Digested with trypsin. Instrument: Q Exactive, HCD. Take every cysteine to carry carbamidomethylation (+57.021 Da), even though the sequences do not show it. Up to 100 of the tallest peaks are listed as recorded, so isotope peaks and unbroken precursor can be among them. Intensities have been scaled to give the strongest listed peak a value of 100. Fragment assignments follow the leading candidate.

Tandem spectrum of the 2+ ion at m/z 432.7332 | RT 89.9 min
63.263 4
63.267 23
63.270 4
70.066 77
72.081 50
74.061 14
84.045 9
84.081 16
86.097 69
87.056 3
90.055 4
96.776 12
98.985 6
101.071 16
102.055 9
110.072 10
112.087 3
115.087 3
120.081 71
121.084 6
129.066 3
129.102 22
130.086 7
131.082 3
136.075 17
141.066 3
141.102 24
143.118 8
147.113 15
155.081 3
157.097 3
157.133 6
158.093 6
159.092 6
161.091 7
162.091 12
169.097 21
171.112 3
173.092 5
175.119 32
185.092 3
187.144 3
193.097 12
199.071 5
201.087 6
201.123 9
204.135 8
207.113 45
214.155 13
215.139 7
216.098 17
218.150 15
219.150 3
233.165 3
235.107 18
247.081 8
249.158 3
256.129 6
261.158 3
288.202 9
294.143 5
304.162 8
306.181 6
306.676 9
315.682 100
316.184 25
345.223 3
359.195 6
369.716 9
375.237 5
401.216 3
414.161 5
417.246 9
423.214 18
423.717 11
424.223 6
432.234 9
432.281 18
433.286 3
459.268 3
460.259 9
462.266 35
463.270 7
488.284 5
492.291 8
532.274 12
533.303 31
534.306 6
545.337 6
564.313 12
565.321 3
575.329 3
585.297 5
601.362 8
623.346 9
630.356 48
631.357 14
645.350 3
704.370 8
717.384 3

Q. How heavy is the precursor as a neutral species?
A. First m/z − 1.00728, then × 2: 863.452 Da.

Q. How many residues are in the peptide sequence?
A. It has 8 residues.

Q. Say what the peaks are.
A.
70.066 → imm. P
86.097 → imm. L/I
112.087 → imm. R-NH3
120.081 → imm. F
121.084 → imm. F iso1
141.102 → PA-CO internal
157.097 → SP-CO internal
158.093 → y1-NH3
169.097 → PA internal
175.119 → y1
185.092 → SP internal
201.123 → SL internal
207.113 → a2
235.107 → b2
256.129 → SPA internal
304.162 → a3
306.676 → y6-H2O++
315.682 → y6++
316.184 → y6++ iso1
359.195 → y7++
375.237 → y3
462.266 → y4
463.270 → y4 iso1
533.303 → y5
534.306 → y5 iso1
585.297 → b6-H2O
630.356 → y6
631.357 → y6 iso1
717.384 → y7

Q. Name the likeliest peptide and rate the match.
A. {"FSPASLSR": "99%"}